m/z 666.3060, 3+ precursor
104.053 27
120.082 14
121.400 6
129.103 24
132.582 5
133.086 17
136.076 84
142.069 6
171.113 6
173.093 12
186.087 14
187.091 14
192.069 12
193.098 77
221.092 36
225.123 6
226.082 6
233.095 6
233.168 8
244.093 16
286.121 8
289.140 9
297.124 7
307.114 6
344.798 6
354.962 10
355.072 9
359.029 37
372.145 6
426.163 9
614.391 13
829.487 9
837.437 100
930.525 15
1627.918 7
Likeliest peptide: GYMMTAYENVPLWHER
P(correct): 60%
Observed mass: 1995.896 Da
Assigned peaks:
y6: 837.44
b2: 221.09
a2: 193.10
int(TA): 173.09
int(EN-18): 226.08
int(MT): 233.10
int(EN): 244.09
immonium M: 104.05
immonium Y: 136.08

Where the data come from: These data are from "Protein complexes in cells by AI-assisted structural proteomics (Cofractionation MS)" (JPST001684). Origin (species): Bacillus subtilis subsp. subtilis str. 168. Recorded for this sample: strain: 168. The digesting enzyme was trypsin. Analysis was carried out on Q Exactive.